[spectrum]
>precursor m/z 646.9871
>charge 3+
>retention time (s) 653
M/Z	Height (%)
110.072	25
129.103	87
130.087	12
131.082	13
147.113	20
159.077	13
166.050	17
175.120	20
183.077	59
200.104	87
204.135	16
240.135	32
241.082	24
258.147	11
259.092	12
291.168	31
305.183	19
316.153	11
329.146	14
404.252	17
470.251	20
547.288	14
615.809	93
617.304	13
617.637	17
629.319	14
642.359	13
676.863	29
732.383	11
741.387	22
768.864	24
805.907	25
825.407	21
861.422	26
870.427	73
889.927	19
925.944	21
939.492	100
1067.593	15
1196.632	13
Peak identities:
110.072 → immonium H
129.103 → y1-H2O
130.087 → y1-NH3
147.113 → y1
183.077 → b2-NH3
200.104 → b2
204.135 → y2
240.135 → EK-H2O internal
241.082 → EE-H2O internal
258.147 → EK internal
259.092 → EE internal
291.168 → y3
329.146 → b3
404.252 → y4
470.251 → y9^2+
642.359 → y6
676.863 → y13^2+
732.383 → y14-H2O^2+
741.387 → y14^2+
805.907 → y15^2+
825.407 → y8-NH3
861.422 → y16-H2O^2+
870.427 → y16^2+
925.944 → y17-NH3^2+
939.492 → y9
1067.593 → y10
1196.632 → y11
Peptide candidates:
1. AQEEEGVEKPAETHLSGK | 99%
Formula: C81H131N23O32; Calculated monoisotopic mass: 1937.9330 Da; Error: +3.3 ppm; Cleavages seen: 12 of 17; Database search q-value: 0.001; Protein: DDRGK domain-containing protein 1 (DDRGK1, Q96HY6); Protein's organism: Homo sapiens; Neutral mass: 1937.939 Da; Cleavage: one end was not made by the enzyme

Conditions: This sample is of Homo sapiens origin. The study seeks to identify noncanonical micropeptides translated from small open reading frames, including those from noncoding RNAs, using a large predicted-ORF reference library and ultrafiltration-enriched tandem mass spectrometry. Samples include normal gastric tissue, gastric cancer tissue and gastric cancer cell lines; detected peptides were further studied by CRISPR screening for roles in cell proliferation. The peptides result from digestion with trypsin. Spectra were recorded on Orbitrap Fusion Lumos using HCD fragmentation.